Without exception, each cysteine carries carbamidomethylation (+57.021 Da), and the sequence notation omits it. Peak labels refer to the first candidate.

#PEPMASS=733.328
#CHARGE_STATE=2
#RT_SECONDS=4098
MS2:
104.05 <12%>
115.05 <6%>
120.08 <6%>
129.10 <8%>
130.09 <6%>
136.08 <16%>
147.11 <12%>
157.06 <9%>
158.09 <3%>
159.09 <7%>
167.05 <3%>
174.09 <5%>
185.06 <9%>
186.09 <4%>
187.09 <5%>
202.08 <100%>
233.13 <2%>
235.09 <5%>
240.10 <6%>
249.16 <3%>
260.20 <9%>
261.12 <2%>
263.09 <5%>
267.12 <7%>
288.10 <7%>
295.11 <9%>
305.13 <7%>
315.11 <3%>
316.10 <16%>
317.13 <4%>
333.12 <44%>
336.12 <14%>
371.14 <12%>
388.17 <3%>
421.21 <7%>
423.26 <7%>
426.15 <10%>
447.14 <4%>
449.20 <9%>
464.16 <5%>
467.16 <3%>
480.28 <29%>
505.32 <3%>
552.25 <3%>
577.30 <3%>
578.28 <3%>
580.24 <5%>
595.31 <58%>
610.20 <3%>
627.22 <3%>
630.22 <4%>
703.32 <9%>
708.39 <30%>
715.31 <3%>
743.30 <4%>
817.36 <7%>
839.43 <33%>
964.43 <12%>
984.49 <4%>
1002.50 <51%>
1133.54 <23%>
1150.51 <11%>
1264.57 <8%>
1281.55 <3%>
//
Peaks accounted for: 104.05 imm. M, 129.10 y1-H2O+, 130.09 y1-NH3+, 136.08 imm. Y, 147.11 y1+, 174.09 a2+, 185.06 b2-NH3+, 202.08 b2+, 235.09 internal MM-CO, 260.20 y2+, 263.09 internal MM, 267.12 internal MY-CO, 295.11 internal MY, 305.13 a3+, 315.11 b3-H2O+, 316.10 b3-NH3+, 333.12 b3+, 336.12 internal N[Deamidated]GY, 423.26 y3+, 426.15 internal MMY, 447.14 b4-NH3+, 449.20 internal IN[Deamidated]GY, 464.16 b4+, 480.28 y4+, 578.28 y5-NH3+, 595.31 y5+, 610.20 b5-NH3+, 627.22 b5+, 708.39 y6+, 839.43 y7+, 1002.50 y8+, 1133.54 y9+, 1264.57 y10+
Top candidate: SNMMYMIN[Deamidated]GYIK 99%
PTMs: deamidation on N8 | Molecular formula: C64H100N14O19S3 | Intensity explained: 77% | Bonds covered: 10 of 11 | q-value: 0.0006 | Taxon: Segatella baroniae | Order not fixed by the main ion series: S1-N2

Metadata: The sample under study is from Segatella baroniae B14. The digestion used trypsin. Peptides were fragmented with HCD and the spectra were recorded on Q Exactive HF.